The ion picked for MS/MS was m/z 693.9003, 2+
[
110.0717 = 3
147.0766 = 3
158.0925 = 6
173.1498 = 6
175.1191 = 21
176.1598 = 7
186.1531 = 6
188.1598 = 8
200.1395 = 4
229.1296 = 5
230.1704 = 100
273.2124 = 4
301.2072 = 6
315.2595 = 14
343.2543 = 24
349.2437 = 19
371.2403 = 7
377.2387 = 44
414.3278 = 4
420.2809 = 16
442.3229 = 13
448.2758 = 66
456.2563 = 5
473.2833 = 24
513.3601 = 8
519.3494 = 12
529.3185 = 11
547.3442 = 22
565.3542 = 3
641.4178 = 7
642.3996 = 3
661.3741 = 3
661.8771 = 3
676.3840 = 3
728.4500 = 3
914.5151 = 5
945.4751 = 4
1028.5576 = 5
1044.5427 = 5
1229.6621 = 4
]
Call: (+229.16)-LVAQSADNIAR
Match confidence: confident
PTMs: a TMT 6/10/11-plex tag on the N-terminus; Chemical formula: C56[13C]4H104N17[15N]O19; Calculated mass: 1385.7830 Da; Precursor error: +2.2 ppm; Explained intensity: 49%; Bond coverage: 8 of 10; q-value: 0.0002; Source protein: Succinate-semialdehyde dehydrogenase [NAD(P)] (EMIHUDRAFT_432606, R1DVE7); Neutral mass: 1385.786 Da; Residues the ladder does not order: A6-D7, I9-A10
Fragment annotation: 158.0925: y1-NH3, 175.1191: y1, 229.1296: y2-NH3, 230.1704: cleaved tag, 315.2595: a1, 343.2543: b1, 414.3278: a2, 442.3229: b2, 456.2563: y4-NH3, 473.2833: y4, 513.3601: b3, 641.4178: b4, 728.4500: b5, 914.5151: b7, 945.4751: y9, 1028.5576: b8, 1044.5427: y10

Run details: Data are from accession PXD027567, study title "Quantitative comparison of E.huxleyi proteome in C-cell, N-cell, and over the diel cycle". Species of origin: Emiliania huxleyi. Digestion was done with trypsin. MS/MS on Q Exactive HF, fragmentation by HCD.